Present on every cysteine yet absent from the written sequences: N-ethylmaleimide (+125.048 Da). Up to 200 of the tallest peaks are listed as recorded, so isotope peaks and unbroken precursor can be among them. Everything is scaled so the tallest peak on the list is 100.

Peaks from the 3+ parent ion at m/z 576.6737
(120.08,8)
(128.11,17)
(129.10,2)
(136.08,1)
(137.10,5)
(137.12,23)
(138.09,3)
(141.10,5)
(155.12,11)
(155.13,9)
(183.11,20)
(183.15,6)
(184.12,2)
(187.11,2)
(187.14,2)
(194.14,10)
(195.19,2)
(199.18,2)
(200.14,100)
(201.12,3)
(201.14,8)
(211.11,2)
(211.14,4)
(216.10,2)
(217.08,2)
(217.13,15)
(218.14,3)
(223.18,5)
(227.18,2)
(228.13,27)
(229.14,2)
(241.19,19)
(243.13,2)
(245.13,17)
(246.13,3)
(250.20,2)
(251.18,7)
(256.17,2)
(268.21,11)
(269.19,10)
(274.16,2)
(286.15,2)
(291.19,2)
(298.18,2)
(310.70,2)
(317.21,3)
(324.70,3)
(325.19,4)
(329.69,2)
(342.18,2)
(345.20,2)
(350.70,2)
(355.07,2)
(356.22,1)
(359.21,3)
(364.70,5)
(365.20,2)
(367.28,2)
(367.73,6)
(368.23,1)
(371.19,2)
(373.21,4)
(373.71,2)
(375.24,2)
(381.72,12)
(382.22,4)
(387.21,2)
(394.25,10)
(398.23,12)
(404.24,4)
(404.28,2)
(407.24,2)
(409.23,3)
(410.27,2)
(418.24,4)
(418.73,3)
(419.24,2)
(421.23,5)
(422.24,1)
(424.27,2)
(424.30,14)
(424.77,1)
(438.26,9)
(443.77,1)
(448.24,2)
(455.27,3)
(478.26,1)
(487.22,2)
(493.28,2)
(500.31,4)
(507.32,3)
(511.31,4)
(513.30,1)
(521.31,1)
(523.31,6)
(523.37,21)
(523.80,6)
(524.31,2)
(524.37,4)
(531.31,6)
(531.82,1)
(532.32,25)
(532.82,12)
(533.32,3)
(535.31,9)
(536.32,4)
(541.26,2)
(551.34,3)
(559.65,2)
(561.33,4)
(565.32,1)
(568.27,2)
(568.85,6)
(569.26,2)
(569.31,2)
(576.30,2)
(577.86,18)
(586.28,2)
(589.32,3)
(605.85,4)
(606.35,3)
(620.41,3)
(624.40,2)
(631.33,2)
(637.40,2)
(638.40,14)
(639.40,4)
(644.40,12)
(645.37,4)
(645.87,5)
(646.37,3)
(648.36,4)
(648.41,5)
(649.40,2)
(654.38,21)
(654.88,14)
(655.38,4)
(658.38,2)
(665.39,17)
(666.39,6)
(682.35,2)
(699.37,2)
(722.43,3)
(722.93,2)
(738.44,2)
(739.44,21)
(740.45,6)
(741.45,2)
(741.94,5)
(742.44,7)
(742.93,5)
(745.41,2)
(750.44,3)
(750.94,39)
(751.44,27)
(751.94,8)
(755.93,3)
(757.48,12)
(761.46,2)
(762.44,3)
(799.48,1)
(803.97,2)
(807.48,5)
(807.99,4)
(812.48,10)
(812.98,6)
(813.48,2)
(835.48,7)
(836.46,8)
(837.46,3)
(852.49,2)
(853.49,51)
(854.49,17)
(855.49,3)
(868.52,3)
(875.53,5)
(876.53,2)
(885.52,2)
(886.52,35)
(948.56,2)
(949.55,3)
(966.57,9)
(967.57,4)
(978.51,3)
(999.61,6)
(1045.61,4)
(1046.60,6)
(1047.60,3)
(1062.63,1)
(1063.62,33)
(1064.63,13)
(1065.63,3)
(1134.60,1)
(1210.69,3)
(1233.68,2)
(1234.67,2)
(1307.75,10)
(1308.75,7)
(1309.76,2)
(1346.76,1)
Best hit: NLGK(+8.01)PFPLNTDVGVLK(+8.01) (99%)
Theoretical neutral mass: 1726.9953 Da; Explained intensity: 67%; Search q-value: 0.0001; Order taken from the database: none
Fragment ions: immonium F = 120.08, y1-H2O = 137.12, y1 = 155.13, internal PL-CO = 183.15, internal GK(+8.01) = 194.14, a2 = 200.14, a2 iso1 = 201.14, b2-NH3 = 211.11, internal PL = 211.14, internal NT = 216.10, internal TD = 217.08, internal PF-CO = 217.13, internal PF-CO iso1 = 218.14, b2 = 228.13, b2 iso1 = 229.14, internal PF = 245.13, internal PF iso1 = 246.13, y2-H2O = 250.20, internal VGV = 256.17, y2 = 268.21, internal GK(+8.01)P = 291.19, internal PLN = 325.19, internal PFP = 342.18, y3 = 367.28, internal DVGV = 371.19, b7-NH3++ = 373.21, b7-NH3++ iso1 = 373.71, b7++ = 381.72, b7++ iso1 = 382.22, b4-NH3 = 404.24, internal LGK(+8.01)P = 404.28, y8-H2O++ = 418.24, y8-NH3++ = 418.73, y8-NH3++ iso1 = 419.24, y4 = 424.30, internal GK(+8.01)PF = 438.26, internal PFPL = 455.27, b5-H2O = 500.31, y10-H2O++ = 523.31, y5 = 523.37, y10-NH3++ = 523.80, y10-NH3++ iso1 = 524.31, y5 iso1 = 524.37, y10++ = 532.32, y10++ iso1 = 532.82, y10++ iso2 = 533.32, internal PLNTD = 541.26, internal PFPLN = 569.31, y11++ = 605.85, y11++ iso1 = 606.35, a6 = 637.40, y6 = 638.40, y6 iso1 = 639.40, y12-H2O++ = 645.37, y12-NH3++ = 645.87, y12-NH3++ iso1 = 646.37, b6-NH3 = 648.36, y12++ = 654.38, y12++ iso1 = 654.88, y12++ iso2 = 655.38, b6 = 665.39, b6 iso1 = 666.39, y13++ = 722.43, y13++ iso1 = 722.93, y7 = 739.44, y7 iso1 = 740.45, y7 iso2 = 741.45, y14-H2O++ = 741.94, y14-NH3++ = 742.44, y14-NH3++ iso1 = 742.93, b7-NH3 = 745.41, y14++ = 750.94, y14++ iso1 = 751.44, y14++ iso2 = 751.94, b7 = 762.44, y15++ = 807.48, y15++ iso1 = 807.99, y8-H2O = 835.48, y8-NH3 = 836.46, y8-NH3 iso1 = 837.46, y8 = 853.49, y8 iso1 = 854.49, y8 iso2 = 855.49, b8 = 875.53, b8 iso1 = 876.53, y9-H2O = 948.56, y9-NH3 = 949.55, y9 = 966.57, y9 iso1 = 967.57, y10-H2O = 1045.61, y10-NH3 = 1046.60, y10-NH3 iso1 = 1047.60, y10 = 1063.62, y10 iso1 = 1064.63, y10 iso2 = 1065.63, y11 = 1210.69, y12 = 1307.75, y12 iso1 = 1308.75, y12 iso2 = 1309.76

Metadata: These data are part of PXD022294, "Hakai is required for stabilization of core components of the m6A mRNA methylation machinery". The origin of the sample is Drosophila melanogaster. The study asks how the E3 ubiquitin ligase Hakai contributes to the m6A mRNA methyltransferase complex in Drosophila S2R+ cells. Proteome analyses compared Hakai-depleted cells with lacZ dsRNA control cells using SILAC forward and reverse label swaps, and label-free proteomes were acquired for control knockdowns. enzyme=trypsin. Measured on Q Exactive Plus (HCD).